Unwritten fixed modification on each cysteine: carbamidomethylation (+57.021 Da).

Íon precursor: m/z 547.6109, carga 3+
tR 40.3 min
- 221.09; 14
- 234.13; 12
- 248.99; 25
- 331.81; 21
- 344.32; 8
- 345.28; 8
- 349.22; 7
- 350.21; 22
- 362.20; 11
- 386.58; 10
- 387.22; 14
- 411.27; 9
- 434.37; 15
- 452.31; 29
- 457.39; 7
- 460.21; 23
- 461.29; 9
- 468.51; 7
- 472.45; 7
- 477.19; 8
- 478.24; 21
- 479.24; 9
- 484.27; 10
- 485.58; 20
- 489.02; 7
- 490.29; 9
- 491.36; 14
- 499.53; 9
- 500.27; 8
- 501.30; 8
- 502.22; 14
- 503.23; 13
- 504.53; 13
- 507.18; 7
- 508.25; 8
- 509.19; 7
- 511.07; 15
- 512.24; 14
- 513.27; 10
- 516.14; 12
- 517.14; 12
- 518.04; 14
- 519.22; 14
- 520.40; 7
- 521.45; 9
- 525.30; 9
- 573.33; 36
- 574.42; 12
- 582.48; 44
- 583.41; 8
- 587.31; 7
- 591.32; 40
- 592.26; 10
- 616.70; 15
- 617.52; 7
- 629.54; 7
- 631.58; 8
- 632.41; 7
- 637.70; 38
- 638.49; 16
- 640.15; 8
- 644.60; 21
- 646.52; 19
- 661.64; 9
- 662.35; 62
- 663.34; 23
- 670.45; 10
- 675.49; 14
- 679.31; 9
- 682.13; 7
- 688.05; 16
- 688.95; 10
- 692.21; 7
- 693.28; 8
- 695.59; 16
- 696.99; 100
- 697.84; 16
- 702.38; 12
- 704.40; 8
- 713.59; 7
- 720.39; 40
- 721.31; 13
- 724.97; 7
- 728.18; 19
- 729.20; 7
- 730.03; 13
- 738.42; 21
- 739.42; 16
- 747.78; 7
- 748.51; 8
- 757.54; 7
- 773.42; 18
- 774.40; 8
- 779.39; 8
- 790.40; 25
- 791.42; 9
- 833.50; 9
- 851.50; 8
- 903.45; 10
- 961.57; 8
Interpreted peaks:
* 234.13 = y2+
* 362.20 = y3+
* 525.30 = y4+
* 662.35 = y5+
* 790.40 = y6+
* 903.45 = y7+
* 452.31 = y7++
* 582.48 = y9++
* 646.52 = y10++
* 696.99 = y11++
* 350.21 = b3+
* 478.24 = b4+
* 591.32 = b5+
* 738.42 = b6+
* 851.50 = b7+
* 490.29 = b8++
* 704.40 = b11++
* 344.32 = y3-H2O+
* 508.25 = y4-NH3+
* 460.21 = b4-H2O+
* 720.39 = b6-H2O+
* 833.50 = b7-H2O+
* 961.57 = b8-H2O+
* 221.09 = a2+
* 573.33 = b5-H2O+ or y9-H2O++
* 461.29 = b4-H2O+ isotope
* 479.24 = b4+ isotope
* 592.26 = b5+ isotope
* 663.34 = y5+ isotope
* 721.31 = b6-H2O+ isotope
* 791.42 = y6+ isotope
Candidates, best first:
- [Gln->pyro-Glu]-QHTQLFLQHYQSK (prob. 99%)
Elemental formula: C75H109N21O21 | Monoisotopic mass: 1639.8107 Da | Explained intensity: 46% | Bond coverage: 10 of 12 | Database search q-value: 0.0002 | Protein's organism: Trypanosoma cruzi

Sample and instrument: Organism(s): Trypanosoma cruzi Dm28c. Experimental condition: strain: Dm28c; genotype: wild type. Enzyme used for proteolysis: trypsin. Spectra were acquired on LTQ Orbitrap XL ETD. Low-resolution MS/MS; allow 0.5 m/z on fragment masses.